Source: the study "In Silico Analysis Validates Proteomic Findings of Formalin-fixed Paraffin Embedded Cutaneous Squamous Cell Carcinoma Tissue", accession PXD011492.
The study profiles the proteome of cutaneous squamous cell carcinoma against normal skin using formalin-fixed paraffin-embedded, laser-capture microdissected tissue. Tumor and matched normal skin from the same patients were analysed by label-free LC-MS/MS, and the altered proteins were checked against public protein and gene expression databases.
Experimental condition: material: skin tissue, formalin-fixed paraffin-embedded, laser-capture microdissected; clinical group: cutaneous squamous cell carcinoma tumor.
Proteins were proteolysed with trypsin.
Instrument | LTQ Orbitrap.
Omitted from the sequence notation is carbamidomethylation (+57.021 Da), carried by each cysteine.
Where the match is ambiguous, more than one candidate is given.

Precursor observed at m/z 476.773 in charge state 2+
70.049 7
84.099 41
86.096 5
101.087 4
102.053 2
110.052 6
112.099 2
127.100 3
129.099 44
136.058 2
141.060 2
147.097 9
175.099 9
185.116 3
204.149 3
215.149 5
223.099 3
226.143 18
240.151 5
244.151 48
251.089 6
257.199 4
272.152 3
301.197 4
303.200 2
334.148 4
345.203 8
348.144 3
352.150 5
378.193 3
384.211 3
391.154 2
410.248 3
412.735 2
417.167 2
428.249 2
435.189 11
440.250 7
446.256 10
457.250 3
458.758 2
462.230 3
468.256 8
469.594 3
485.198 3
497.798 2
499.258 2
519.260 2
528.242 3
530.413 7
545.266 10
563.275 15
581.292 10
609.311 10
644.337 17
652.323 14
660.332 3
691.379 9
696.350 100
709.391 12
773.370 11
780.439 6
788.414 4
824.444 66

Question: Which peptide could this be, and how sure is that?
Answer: KKSYTTPK
ID confidence: very likely, 85%
Lower-ranked matches: -

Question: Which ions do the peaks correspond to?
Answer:
ion	m/z
b2	257.199
int(SYT)	352.150
y7^2	412.735
y4-H2O	428.249
y4	446.256
precursor-NH3^2	468.256
b6-H2O	691.379
y6	696.350
b6	709.391
y7	824.444

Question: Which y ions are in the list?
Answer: y4, y6 and y7.

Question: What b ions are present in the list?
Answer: b2 and b6.